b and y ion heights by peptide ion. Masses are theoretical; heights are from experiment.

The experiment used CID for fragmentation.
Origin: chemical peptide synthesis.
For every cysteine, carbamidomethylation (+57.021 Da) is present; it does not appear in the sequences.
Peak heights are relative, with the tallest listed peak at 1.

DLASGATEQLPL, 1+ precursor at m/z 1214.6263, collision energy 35
<peaks>
1) 745.336/0.020 b8
2) 873.395/0.100 b9
3) 915.478/0.030 y9
4) 986.515/1.000 y10
5) 1083.532/0.030 b11
</peaks>

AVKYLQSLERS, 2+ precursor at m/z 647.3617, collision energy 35
<peaks>
1) 262.151/0.050 y2
2) 299.208/0.040 b3
3) 391.194/0.060 y3
4) 462.271/0.230 b4
5) 504.278/0.080 y4
6) 562.309/1.000 y9++
7) 575.355/0.140 b5
8) 591.310/0.300 y5
9) 594.840/0.340 b10++
10) 611.843/0.060 y10++
11) 703.414/0.080 b6
12) 719.368/0.300 y6
13) 790.446/0.020 b7
14) 832.452/0.470 y7
15) 903.530/0.030 b8
16) 995.516/0.540 y8
17) 1032.572/0.030 b9
18) 1123.611/0.080 y9
</peaks>

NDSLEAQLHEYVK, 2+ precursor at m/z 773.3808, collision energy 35
<peaks>
1) 230.077/0.050 b2
2) 246.181/0.020 y2
3) 317.109/0.060 b3
4) 409.245/0.160 y3
5) 430.193/0.050 b4
6) 494.267/0.050 y8++
7) 538.287/0.320 y4
8) 559.236/0.150 b5
9) 569.262/0.020 b10++
10) 615.330/0.150 y10++
11) 630.273/0.070 b6
12) 650.794/0.050 b11++
13) 658.846/1.000 y11++
14) 675.346/0.590 y5
15) 700.328/0.080 b12++
16) 716.359/0.140 y12++
17) 758.332/0.130 b7
18) 788.430/0.360 y6
19) 871.416/0.130 b8
20) 916.489/0.410 y7
21) 987.526/0.820 y8
22) 1008.474/0.300 b9
23) 1116.568/0.690 y9
24) 1137.517/0.260 b10
25) 1229.652/0.170 y10
26) 1300.580/0.170 b11
27) 1316.684/0.090 y11
28) 1399.649/0.340 b12
</peaks>

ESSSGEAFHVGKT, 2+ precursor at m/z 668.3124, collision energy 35
<peaks>
1) 217.082/0.080 b2
2) 248.160/0.060 y2
3) 304.114/0.030 b3
4) 305.182/0.480 y3
5) 344.692/0.080 y6++
6) 380.211/0.020 y7++
7) 391.146/0.060 b4
8) 404.250/0.510 y4
9) 444.732/0.010 y8++
10) 448.167/0.060 b5
11) 473.243/0.120 y9++
12) 516.759/0.220 y10++
13) 541.309/0.950 y5
14) 544.736/0.110 b11++
15) 560.275/0.940 y11++
16) 577.210/0.130 b6
17) 603.791/0.610 y12++
18) 608.783/0.860 b12++
19) 648.247/0.100 b7
20) 688.378/0.460 y6
21) 759.415/0.950 y7
22) 795.316/0.130 b8
23) 888.457/0.190 y8
24) 932.374/0.470 b9
25) 945.479/0.560 y9
26) 1031.443/1.000 b10
27) 1032.511/0.620 y10
28) 1088.464/0.230 b11
29) 1119.543/0.270 y11
30) 1216.559/0.020 b12
</peaks>

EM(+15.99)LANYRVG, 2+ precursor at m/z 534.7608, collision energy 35
<peaks>
1) 175.108/0.070 y2
2) 277.085/0.080 b2
3) 304.661/0.010 y5++
4) 331.209/0.480 y3
5) 390.169/0.080 b3
6) 396.722/0.090 y7++
7) 447.711/0.060 b7++
8) 461.206/0.060 b4
9) 470.239/0.070 y8++
10) 494.272/0.720 y4
11) 497.245/0.170 b8++
12) 575.249/0.030 b5
13) 608.315/1.000 y5
14) 679.352/0.560 y6
15) 738.313/0.040 b6
16) 792.436/0.410 y7
17) 894.414/0.040 b7
</peaks>

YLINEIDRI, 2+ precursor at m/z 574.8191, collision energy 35
<peaks>
1) 277.155/0.770 b2
2) 288.203/0.110 y2
3) 323.182/0.020 y5++
4) 390.239/0.180 b3
5) 403.230/0.290 y3
6) 436.745/0.280 y7++
7) 493.287/0.080 y8++
8) 504.282/0.120 b4
9) 509.272/1.000 b8++
10) 516.314/0.490 y4
11) 633.324/0.170 b5
12) 645.357/0.230 y5
13) 746.408/0.100 b6
14) 759.400/0.950 y6
15) 861.435/0.050 b7
16) 872.484/0.950 y7
17) 985.568/0.020 y8
18) 1017.536/0.110 b8
</peaks>